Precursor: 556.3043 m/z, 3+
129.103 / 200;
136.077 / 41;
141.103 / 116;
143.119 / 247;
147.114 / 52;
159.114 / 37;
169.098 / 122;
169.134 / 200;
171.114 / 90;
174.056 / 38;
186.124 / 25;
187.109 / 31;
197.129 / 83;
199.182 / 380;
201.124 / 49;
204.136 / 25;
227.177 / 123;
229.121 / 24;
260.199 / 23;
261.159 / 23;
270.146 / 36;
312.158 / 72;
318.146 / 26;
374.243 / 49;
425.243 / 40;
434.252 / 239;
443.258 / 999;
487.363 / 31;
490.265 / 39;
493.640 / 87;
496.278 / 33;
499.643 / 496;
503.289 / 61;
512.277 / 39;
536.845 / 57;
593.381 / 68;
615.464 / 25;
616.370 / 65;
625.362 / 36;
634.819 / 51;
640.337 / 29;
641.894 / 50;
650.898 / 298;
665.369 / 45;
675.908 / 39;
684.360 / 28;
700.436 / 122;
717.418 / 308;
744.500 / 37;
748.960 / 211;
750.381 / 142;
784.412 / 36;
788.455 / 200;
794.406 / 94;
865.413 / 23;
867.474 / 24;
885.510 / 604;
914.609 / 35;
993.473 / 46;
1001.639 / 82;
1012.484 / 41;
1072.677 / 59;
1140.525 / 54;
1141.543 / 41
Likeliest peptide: VSLVKFQDPYESVR
Probability: 0.90
Chemical formula: C76H119N19O23
Theoretical neutral mass: 1665.8726 Da
Intensity explained: 9%
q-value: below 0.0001
Protein match: DUF362 domain-containing protein (DEACI_1875, A0A8S0WFN9)
Protein positions: 6-19
Species: Acididesulfobacillus acetoxydans
Marked peaks:
136.077,Imm-Y
159.114,a2
169.098,b2-H2O
187.109,b2
490.265,y4
634.819,y10++
684.360,y11++
750.381,y6
784.412,y13++
865.413,y7
993.473,y8
1140.525,y9
Another precursor seems to contribute: LIPATLELGGK [z=2] - y1 147.114, y2 204.136, b2 227.177, y3 261.159, y4 374.243, y5 503.289, y6 616.370, y7 717.418, y8 788.455, y9 885.510

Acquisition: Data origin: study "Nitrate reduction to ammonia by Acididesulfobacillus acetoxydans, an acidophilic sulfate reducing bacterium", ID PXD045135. The biological source of the sample is Acididesulfobacillus acetoxydans. Conditions of this sample: strain: DSM 29876; material: cells; medium: anoxic basal medium with glycerol and yeast extract; time: mid-exponential phase; treatment: sulfate as electron acceptor (20 mM sulfate). Protein cleavage by trypsin. Fragmentation by HCD; spectra measured on Orbitrap Exploris 480.